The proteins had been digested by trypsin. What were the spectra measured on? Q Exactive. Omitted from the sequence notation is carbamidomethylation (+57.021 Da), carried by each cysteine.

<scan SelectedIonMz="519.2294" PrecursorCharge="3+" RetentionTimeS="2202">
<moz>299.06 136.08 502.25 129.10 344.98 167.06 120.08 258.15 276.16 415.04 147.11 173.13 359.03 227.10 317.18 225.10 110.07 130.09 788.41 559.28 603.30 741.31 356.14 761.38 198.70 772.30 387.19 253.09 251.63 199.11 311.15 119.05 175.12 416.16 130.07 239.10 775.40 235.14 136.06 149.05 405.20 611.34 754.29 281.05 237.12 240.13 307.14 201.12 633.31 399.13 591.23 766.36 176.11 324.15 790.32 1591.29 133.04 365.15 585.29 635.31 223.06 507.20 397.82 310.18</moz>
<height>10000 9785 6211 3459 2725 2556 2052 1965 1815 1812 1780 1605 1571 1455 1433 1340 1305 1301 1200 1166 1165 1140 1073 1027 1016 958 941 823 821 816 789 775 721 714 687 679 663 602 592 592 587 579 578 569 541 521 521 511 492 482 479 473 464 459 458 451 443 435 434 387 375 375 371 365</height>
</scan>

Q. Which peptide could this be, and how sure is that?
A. YN[Deamidated]HWSTYTPEEK [0.95]

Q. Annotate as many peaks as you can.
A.
| m/z | ion |
|---|---|
| 147.11 | y1 |
| 276.16 | y2 |
| 405.20 | y3 |
| 502.25 | y4 |
| 251.63 | y4++ |
| 603.30 | y5 |
| 766.36 | y6 |
| 416.16 | b3 |
| 790.32 | b6 |
| 129.10 | y1-H2O |
| 130.09 | y1-NH3 |
| 258.15 | y2-H2O |
| 387.19 | y3-H2O |
| 585.29 | y5-H2O |
| 399.13 | b3-NH3 |
| 772.30 | b6-H2O |
| 356.14 | internal PEE |
| 110.07 | imm. H |
| 136.08 | imm. Y |

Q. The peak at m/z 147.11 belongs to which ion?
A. Peak at m/z 147.11, assigned y1: the last residue (K), charge 1+.